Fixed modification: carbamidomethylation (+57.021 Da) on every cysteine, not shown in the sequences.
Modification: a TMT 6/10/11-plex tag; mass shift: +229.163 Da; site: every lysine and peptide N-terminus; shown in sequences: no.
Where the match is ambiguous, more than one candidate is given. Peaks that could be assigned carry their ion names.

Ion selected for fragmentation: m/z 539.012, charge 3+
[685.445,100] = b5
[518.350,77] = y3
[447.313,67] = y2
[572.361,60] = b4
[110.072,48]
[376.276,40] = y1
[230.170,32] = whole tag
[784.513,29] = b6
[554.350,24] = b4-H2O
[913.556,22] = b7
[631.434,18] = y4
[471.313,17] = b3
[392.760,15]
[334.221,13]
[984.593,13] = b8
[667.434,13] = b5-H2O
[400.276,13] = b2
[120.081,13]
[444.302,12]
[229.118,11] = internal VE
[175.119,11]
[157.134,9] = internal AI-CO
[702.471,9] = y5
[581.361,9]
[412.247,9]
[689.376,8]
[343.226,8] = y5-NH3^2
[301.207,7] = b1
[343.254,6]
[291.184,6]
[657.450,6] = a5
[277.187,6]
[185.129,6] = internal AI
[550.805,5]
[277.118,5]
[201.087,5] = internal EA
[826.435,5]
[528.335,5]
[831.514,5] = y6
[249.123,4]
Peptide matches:
1) AVATLVEAIAAK	0.99
Mods: only the fixed ones | Elemental formula: C68[13C]8H133N15[15N]2O20 | Monoisotopic mass: 1614.0122 Da | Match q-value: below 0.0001 | Source protein: Chaperonin GroEL 2 (groEL2, Q5N3T6) | Neutral mass: 1614.014 Da | Order not fixed by the main ion series: none

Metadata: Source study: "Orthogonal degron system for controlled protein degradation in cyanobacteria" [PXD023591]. The sample material stems from Synechococcus elongatus PCC 7942 = FACHB-805. Experimental condition: strain: PCC 7942; method: TMT labelling, nanoLC-MS/MS Q Exactive HF-X, HCD DDA; mixed conditions: uninduced, 2 h induced, 4 h induced degron system (3 replicates each). Digestion protease: trypsin.